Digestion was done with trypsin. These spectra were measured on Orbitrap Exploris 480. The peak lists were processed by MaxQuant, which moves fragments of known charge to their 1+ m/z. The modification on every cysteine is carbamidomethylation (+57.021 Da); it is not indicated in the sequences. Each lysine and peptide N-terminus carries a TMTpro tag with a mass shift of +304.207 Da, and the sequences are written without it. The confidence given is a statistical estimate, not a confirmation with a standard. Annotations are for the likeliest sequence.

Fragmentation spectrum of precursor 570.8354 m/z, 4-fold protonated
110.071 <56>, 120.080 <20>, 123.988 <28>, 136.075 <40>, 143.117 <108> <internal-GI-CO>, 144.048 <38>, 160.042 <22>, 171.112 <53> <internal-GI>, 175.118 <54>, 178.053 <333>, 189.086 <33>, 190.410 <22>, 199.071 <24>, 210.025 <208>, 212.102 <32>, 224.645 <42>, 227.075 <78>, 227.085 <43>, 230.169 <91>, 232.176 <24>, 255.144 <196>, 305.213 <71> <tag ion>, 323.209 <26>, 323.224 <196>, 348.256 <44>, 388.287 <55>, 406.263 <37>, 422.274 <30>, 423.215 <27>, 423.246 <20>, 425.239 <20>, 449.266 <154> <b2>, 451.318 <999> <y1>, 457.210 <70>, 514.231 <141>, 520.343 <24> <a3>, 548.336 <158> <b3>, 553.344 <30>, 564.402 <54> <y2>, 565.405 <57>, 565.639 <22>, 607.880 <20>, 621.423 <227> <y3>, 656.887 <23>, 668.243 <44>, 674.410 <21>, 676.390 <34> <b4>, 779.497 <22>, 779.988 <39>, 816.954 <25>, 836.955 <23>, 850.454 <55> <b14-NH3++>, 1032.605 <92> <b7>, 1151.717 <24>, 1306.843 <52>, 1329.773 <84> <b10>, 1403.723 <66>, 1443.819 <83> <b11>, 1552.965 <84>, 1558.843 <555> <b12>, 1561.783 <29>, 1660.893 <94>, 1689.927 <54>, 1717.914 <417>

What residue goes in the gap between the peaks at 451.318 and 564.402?
Gap: 113.084 | Match: leucine or isoleucine (L/I) | Residue mass: 113.084

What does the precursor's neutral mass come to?
Neutral mass: 2279.312 Da; formula: (m/z − 1.00728) × 4.

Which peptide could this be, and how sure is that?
{"GSVQTVRPLSNDTGIK": 0.99}

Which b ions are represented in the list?
b2, b3, b4, b7, b10, b11 and b12.

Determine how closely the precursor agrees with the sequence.
Calculation gives m/z 570.8346, hence an error of +1.3 ppm.

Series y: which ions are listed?
y1, y2 and y3.